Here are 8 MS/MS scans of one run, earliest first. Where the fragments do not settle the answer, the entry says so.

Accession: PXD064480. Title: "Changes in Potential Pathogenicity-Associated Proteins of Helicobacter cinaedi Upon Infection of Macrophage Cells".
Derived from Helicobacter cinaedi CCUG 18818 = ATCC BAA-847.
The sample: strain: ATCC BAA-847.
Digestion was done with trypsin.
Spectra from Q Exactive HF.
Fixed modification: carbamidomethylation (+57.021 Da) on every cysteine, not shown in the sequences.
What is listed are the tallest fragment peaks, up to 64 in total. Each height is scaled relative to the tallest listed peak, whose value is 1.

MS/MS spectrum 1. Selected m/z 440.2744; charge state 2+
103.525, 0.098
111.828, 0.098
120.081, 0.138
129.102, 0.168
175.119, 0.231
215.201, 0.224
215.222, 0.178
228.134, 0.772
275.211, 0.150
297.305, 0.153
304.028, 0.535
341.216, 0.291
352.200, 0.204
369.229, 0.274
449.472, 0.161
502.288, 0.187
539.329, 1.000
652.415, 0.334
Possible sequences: no confident match

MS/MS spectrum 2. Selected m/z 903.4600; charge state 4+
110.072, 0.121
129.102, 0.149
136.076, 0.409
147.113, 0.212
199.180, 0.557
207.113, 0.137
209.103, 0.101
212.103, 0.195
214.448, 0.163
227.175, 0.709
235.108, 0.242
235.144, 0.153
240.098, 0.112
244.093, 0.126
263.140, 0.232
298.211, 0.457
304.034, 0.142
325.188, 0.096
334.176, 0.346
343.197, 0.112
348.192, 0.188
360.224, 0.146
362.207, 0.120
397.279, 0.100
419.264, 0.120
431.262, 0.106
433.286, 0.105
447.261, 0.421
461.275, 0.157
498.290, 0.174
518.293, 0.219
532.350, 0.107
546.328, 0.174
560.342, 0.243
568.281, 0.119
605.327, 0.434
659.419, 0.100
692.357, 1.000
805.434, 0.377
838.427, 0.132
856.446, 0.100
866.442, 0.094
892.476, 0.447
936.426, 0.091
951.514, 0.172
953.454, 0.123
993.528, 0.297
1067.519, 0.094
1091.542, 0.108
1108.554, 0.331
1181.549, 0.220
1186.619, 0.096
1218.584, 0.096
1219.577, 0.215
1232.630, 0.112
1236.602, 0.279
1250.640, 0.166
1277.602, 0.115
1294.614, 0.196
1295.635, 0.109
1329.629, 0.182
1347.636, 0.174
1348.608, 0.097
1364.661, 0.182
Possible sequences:
- ILAYVVYEPNLQDKEQNNIQQDTSLSSSANVK via the M+2 peak	near certain
Annotation: {"129.102": "y1-18", "136.076": "imm. Y", "147.113": "y1", "199.180": "a2", "207.113": "AY-28 internal", "212.103": "PN internal", "227.175": "b2", "235.108": "AY internal", "235.144": "YV-28 internal", "244.093": "QD internal", "263.140": "YV internal", "298.211": "b3", "325.188": "PNL internal", "334.176": "AYV internal", "343.197": "y3-17", "348.192": "LAY internal", "360.224": "y3", "362.207": "YVV internal", "431.262": "y4", "447.261": "LAYV internal", "461.275": "b4", "518.293": "y5", "532.350": "a5", "560.342": "b5", "605.327": "y6", "659.419": "b6", "692.357": "y7", "805.434": "y8", "892.476": "y9", "951.514": "b8", "993.528": "y10", "1091.542": "y11-17", "1108.554": "y11", "1218.584": "y12-18", "1219.577": "y12-17", "1236.602": "y12", "1329.629": "y24(2+)", "1347.636": "y13-17", "1364.661": "y13"}

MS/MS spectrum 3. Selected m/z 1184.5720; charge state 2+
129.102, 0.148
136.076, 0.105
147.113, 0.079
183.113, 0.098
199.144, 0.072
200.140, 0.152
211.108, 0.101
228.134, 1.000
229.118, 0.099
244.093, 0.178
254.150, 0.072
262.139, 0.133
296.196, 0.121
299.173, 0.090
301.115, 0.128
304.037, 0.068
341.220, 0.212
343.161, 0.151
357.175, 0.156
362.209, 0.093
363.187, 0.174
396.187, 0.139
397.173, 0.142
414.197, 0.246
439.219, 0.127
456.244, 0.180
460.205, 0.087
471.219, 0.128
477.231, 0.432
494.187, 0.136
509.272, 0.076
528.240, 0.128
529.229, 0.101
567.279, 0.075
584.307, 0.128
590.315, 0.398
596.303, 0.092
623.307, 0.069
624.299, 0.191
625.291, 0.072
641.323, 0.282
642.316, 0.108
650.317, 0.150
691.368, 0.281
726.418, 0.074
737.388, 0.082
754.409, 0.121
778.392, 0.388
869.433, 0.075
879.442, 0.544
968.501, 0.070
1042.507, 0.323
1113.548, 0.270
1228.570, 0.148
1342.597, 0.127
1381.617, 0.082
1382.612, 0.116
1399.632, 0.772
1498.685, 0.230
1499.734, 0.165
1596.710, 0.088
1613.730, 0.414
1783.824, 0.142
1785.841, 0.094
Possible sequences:
- INLDQGIDVGNDAYTSTLNTDK via the M+1 peak	near certain
Annotation: {"129.102": "y1-18", "136.076": "imm. Y", "147.113": "y1", "200.140": "a2", "211.108": "b2-17", "228.134": "b2", "229.118": "LD internal", "244.093": "DQ internal", "262.139": "y2", "299.173": "QGI internal", "301.115": "DQG internal", "341.220": "b3", "343.161": "NLD internal", "357.175": "LDQ internal", "363.187": "y3", "414.197": "LDQG internal", "439.219": "b4-17", "456.244": "b4", "460.205": "y4-17", "471.219": "NLDQ internal", "477.231": "y4", "567.279": "b5-17", "584.307": "b5", "590.315": "y5", "623.307": "b6-18", "624.299": "b6-17", "641.323": "b6", "691.368": "y6", "726.418": "a7", "737.388": "b7-17", "754.409": "b7", "778.392": "y7", "869.433": "b8", "879.442": "y8", "968.501": "b9", "1042.507": "y9", "1113.548": "y10", "1228.570": "y11", "1342.597": "y12", "1381.617": "y13-18", "1382.612": "y13-17", "1399.632": "y13", "1498.685": "y14", "1596.710": "y15-17", "1613.730": "y15", "1783.824": "y17"}

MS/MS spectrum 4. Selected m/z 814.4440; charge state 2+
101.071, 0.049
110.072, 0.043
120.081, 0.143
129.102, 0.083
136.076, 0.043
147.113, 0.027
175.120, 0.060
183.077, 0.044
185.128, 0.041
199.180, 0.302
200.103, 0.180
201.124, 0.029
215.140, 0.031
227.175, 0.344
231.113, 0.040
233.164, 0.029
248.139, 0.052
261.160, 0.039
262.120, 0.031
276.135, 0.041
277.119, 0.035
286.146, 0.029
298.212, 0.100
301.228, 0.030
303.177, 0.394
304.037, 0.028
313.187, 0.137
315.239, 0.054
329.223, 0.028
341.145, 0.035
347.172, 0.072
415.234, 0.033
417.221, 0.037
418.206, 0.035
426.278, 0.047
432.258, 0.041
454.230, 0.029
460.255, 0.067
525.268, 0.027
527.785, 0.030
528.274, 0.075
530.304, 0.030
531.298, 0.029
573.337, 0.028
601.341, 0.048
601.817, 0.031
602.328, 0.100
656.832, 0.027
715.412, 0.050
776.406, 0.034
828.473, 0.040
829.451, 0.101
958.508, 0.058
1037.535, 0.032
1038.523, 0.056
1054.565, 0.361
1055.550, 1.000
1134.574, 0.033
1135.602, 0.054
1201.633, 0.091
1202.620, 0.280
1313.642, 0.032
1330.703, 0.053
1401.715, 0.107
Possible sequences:
- ILAQFPENLALN(+0.98)QR	near certain
Annotation: {"101.071": "imm. Q", "120.081": "imm. F", "175.120": "y1", "185.128": "LA internal", "199.180": "a2", "200.103": "AQ internal", "227.175": "b2", "248.139": "QF-28 internal", "276.135": "QF internal", "286.146": "y2-17", "298.212": "b3", "303.177": "y2", "313.187": "LAQ internal", "341.145": "PEN internal", "347.172": "AQF internal", "415.234": "y7(2+)", "418.206": "y3", "426.278": "b4", "454.230": "PENL internal", "460.255": "LAQF internal", "525.268": "PENLA internal", "528.274": "y9(2+)", "531.298": "y4", "573.337": "b5", "601.817": "y10(2+)", "602.328": "y5", "656.832": "y11-18(2+)", "715.412": "y6", "829.451": "y7", "958.508": "y8", "1037.535": "y9-18", "1038.523": "y9-17", "1055.550": "y9", "1202.620": "y10", "1313.642": "y11-17", "1401.715": "y12"}

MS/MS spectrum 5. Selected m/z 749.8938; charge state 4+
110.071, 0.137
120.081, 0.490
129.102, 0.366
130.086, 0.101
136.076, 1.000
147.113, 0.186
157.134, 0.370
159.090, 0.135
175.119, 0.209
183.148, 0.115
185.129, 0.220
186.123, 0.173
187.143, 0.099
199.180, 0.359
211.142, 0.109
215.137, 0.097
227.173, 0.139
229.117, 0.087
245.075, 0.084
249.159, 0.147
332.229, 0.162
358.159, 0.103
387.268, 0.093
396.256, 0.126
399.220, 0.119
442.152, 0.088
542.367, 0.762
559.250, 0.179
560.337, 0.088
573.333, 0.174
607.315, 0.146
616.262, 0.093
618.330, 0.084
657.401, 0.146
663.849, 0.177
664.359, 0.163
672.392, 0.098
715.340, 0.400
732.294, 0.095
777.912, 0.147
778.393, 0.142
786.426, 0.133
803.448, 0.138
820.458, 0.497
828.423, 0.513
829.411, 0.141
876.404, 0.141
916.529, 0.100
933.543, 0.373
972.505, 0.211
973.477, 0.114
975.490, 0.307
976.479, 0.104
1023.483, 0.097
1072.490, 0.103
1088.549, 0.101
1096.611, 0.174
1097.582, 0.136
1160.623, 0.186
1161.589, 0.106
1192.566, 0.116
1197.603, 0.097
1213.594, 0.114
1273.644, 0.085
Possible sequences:
- IISHDKDLYQLIDENTYIYDPIGKK via the M+2 peak	near certain
Annotation: {"110.071": "imm. H", "129.102": "y1-18", "130.086": "y1-17", "136.076": "imm. Y", "147.113": "y1", "199.180": "a2", "227.173": "b2", "332.229": "y3", "358.159": "IDE internal", "542.367": "y5", "607.315": "b10(2+)", "657.401": "y6", "777.912": "b13(2+)", "778.393": "y13(2+)", "820.458": "y7", "933.543": "y8", "1096.611": "y9"}

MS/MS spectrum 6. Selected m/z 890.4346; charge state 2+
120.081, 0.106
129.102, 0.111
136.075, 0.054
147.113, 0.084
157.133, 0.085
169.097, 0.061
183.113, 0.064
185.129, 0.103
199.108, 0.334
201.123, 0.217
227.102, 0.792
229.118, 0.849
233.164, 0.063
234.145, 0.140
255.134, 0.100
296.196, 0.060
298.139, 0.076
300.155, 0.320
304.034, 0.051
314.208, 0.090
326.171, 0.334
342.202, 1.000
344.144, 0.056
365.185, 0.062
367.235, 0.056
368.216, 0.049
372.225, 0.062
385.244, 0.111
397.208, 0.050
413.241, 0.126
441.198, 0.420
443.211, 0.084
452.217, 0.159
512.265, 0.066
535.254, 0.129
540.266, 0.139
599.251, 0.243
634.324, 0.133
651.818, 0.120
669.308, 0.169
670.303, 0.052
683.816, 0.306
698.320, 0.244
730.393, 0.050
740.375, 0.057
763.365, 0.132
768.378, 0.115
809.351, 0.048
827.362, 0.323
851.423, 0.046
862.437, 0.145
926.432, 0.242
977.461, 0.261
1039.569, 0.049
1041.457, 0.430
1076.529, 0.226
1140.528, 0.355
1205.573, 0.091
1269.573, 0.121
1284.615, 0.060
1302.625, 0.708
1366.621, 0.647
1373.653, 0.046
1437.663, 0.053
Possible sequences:
- LDLAPEVDVEVM(+15.99)SMSK via the M+1 peak	near certain
Annotation: {"129.102": "y1-18", "147.113": "y1", "157.133": "LA-28 internal", "169.097": "AP internal", "185.129": "LA internal", "199.108": "PE-28 internal", "201.123": "a2", "227.102": "PE internal", "229.118": "b2", "234.145": "y2", "298.139": "APE internal", "300.155": "DLA internal", "314.208": "a3", "326.171": "PEV internal", "342.202": "b3", "344.144": "EVD internal", "365.185": "y3", "385.244": "a4", "397.208": "DLAP internal", "413.241": "b4", "441.198": "PEVD internal", "443.211": "EVDV internal", "452.217": "y4", "535.254": "y5-64", "540.266": "PEVDV internal", "599.251": "y5", "634.324": "y6-64", "651.818": "y12-64(2+)", "669.308": "PEVDVE internal", "683.816": "y12(2+)", "698.320": "y6", "763.365": "y7-64", "809.351": "y7-18", "827.362": "y7", "862.437": "y8-64", "926.432": "y8", "977.461": "y9-64", "1041.457": "y9", "1076.529": "y10-64", "1140.528": "y10", "1205.573": "y11-64", "1269.573": "y11", "1302.625": "y12-64", "1366.621": "y12", "1373.653": "y13-64", "1437.663": "y13"}

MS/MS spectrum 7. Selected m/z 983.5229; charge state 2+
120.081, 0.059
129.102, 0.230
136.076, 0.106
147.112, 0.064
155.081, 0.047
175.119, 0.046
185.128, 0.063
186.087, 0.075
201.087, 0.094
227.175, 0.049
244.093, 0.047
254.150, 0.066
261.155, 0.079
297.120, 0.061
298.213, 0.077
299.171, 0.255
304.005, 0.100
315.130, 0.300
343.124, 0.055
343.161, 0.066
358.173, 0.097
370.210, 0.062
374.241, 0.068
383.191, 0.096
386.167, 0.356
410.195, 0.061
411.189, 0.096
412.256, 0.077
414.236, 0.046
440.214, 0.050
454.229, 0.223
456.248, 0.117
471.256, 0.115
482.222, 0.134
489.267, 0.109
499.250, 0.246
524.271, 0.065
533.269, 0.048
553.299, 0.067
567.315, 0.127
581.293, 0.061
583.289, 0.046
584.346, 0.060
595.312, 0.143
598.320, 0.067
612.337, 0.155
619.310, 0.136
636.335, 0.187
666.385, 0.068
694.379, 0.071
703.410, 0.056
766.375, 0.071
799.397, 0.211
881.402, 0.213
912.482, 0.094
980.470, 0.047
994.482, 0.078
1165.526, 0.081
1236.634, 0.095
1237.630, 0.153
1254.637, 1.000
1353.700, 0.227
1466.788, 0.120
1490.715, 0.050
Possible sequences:
- AENALLVPSSALYFDLNK via the M+1 peak	near certain
Annotation: {"120.081": "imm. F", "129.102": "y1-18", "136.076": "imm. Y", "147.112": "y1", "185.128": "AL internal", "186.087": "NA internal", "201.087": "b2", "227.175": "LL internal", "244.093": "EN internal", "261.155": "y2", "297.120": "b3-18", "298.213": "ALL internal", "299.171": "NAL internal", "315.130": "b3", "343.161": "DLN internal", "358.173": "a4", "374.241": "y3", "386.167": "b4", "412.256": "NALL internal", "456.248": "PSSAL internal", "471.256": "y4-18", "482.222": "b5-17", "489.267": "y4", "499.250": "b5", "595.312": "b6-17", "612.337": "b6", "619.310": "y5-17", "636.335": "y5", "694.379": "b7-17", "799.397": "y6", "912.482": "y7", "1236.634": "y11-18", "1237.630": "y11-18 isotope", "1254.637": "y11", "1353.700": "y12", "1466.788": "y13"}

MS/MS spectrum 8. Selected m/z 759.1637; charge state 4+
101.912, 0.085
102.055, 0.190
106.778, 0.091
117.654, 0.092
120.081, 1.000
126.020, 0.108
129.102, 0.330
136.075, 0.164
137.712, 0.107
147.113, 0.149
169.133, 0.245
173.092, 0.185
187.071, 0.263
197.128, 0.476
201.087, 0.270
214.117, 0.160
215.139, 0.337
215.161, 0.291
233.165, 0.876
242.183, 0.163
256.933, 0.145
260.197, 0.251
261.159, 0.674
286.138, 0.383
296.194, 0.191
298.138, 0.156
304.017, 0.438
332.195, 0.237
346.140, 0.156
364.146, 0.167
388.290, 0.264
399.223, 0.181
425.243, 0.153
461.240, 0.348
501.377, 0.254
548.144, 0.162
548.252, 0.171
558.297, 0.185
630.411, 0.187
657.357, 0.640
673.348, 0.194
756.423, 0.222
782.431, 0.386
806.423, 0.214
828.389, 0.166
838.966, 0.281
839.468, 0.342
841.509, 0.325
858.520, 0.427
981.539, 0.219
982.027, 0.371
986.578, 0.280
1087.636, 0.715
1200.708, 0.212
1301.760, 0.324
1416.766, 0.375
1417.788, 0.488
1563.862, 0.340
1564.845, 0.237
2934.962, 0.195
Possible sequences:
- FLAEPVVNAEGEVLFDTLTQLDELKLK via the M+2 peak	near certain
Annotation: {"102.055": "imm. E", "120.081": "imm. F", "129.102": "y1-18", "147.113": "y1", "169.133": "PV-28 internal", "173.092": "AE-28 internal", "187.071": "EG internal", "197.128": "PV internal", "201.087": "AE internal", "214.117": "VN internal", "215.139": "TL internal", "233.165": "a2", "242.183": "y2-18", "260.197": "y2", "261.159": "b2", "286.138": "GEV internal", "296.194": "PVV internal", "298.138": "AEP internal", "332.195": "b3", "346.140": "FDT-18 internal", "364.146": "FDT internal", "388.290": "y3", "399.223": "GEVL internal", "461.240": "b4", "501.377": "y4", "558.297": "b5", "630.411": "y5", "657.357": "b6", "756.423": "b7", "782.431": "y13(2+)", "838.966": "y14(2+)", "839.468": "y14(2+) isotope", "841.509": "y7-17", "858.520": "y7", "981.539": "y17(2+)", "986.578": "y8", "1087.636": "y9", "1200.708": "y10", "1301.760": "y11", "1416.766": "y12", "1563.862": "y13"}